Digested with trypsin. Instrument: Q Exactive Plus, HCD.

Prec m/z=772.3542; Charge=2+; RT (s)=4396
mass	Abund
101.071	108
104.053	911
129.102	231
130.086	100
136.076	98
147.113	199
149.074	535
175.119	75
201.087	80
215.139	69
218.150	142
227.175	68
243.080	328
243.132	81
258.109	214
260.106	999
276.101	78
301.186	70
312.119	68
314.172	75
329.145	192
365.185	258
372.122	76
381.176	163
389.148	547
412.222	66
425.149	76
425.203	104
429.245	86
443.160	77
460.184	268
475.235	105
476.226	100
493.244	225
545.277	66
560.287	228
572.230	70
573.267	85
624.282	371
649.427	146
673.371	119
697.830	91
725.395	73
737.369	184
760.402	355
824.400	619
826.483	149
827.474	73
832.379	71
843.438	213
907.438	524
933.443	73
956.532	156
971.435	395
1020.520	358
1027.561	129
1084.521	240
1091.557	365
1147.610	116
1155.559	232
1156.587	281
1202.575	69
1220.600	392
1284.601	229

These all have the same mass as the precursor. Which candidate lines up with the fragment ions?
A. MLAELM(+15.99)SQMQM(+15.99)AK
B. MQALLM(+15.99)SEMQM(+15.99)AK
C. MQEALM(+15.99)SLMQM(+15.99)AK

C fits best.

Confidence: 99%
Explained peaks:
147.113,y1 +K
218.150,y2 +A
365.185,y3 +M(+15.99)
493.244,y4 +Q
624.282,y5 +M
737.369,y6 +L
824.400,y7 +S
971.435,y8 +M(+15.99)
1084.521,y9 +L
1155.559,y10 +A
1284.601,y11 +E
260.106,b2 +MQ
389.148,b3 +E
460.184,b4 +A
573.267,b5 +L
129.102,y1-H2O
130.086,y1-NH3
301.186,y3-CH4SO
429.245,y4-CH4SO
475.235,y4-H2O
560.287,y5-CH4SO
673.371,y6-CH4SO
760.402,y7-CH4SO
907.438,y8-CH4SO
1020.520,y9-CH4SO
1091.557,y10-CH4SO
1220.600,y11-CH4SO
697.830,y12-H2O²⁺
243.080,b2-NH3
372.122,b3-NH3
443.160,b4-NH3
545.277,a5
201.087,internal-EA
258.109,internal-QE
276.101,internal-QM(+15.99)
314.172,internal-EAL
329.145,internal-QEA
101.071,Imm-Q
104.053,Imm-M